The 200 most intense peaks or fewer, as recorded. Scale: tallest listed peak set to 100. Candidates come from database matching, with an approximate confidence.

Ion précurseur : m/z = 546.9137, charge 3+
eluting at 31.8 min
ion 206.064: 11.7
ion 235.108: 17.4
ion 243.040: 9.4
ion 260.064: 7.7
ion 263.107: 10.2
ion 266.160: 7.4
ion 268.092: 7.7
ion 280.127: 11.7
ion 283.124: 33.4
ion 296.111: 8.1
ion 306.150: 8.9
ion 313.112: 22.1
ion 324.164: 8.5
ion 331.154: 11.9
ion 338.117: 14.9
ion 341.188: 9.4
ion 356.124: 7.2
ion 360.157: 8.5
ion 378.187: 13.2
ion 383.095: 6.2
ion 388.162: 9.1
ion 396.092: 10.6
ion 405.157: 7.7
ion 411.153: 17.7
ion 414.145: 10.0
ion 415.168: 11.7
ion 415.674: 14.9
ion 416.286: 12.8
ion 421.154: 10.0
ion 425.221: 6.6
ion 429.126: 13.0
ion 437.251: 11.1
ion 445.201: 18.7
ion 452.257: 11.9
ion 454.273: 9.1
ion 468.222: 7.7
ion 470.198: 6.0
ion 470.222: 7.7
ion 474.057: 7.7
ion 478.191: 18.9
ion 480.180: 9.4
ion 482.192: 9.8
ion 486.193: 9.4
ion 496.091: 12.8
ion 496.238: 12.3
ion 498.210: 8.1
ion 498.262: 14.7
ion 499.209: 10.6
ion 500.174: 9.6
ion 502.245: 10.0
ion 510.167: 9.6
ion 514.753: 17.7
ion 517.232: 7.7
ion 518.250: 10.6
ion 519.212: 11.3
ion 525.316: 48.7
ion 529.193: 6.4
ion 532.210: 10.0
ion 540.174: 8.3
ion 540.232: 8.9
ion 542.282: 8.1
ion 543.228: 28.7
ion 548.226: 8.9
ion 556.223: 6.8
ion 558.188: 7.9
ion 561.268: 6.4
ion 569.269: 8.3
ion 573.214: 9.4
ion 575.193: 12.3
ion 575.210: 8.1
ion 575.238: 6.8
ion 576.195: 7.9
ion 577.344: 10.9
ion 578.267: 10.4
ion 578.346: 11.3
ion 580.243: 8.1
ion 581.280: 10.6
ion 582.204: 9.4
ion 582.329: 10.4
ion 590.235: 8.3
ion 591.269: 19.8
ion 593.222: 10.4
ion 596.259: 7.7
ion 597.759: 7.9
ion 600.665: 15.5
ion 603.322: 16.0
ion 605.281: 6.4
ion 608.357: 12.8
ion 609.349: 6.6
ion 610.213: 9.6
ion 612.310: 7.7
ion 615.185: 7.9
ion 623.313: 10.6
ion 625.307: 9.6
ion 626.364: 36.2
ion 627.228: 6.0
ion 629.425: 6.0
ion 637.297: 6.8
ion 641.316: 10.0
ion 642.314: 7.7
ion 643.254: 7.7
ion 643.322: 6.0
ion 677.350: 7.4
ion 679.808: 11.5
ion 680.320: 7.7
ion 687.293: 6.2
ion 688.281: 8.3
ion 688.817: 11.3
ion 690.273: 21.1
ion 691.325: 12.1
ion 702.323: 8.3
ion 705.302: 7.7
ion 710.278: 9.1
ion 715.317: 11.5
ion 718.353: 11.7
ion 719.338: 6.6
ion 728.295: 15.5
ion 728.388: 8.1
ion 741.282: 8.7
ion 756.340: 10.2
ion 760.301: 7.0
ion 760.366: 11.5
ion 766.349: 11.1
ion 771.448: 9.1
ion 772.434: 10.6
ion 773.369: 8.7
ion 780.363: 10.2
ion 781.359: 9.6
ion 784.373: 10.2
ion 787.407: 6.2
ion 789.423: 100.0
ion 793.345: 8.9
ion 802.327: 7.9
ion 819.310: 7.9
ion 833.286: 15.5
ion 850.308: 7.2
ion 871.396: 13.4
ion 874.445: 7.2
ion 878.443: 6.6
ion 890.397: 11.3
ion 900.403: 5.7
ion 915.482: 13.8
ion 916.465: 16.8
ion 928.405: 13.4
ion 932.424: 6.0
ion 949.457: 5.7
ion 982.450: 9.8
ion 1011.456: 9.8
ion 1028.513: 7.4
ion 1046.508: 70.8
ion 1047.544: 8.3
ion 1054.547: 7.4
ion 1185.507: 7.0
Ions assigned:
235.108: a2
263.107: b2
266.160: y2-H2O
324.164: y3-NH3
341.188: y3
421.154: PC(cam)Y internal
437.251: y4-NH3
454.273: y4
478.191: b4
514.753: y9-H2O(2+)
525.316: y5
575.210: b5-H2O
581.280: y10(2+)
593.222: b5
608.357: y6-H2O
626.364: y6
679.808: y12-H2O(2+)
688.817: y12(2+)
690.273: b6
789.423: y7
833.286: b7-NH3
850.308: b7
932.424: y8-NH3
949.457: y8
1028.513: y9-H2O
1046.508: y9
Proposed peptides:
1) FDQSDPC(cam)YTALGHK (prob. 0.99)
Modifications: carbamidomethylation on C7; Molecular formula: C71H103N19O24S; Calculated monoisotopic mass: 1637.7144 Da; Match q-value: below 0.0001; Neutral mass: 1637.719 Da

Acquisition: Proteolytic enzyme: trypsin. Spectra were acquired on timsTOF Pro.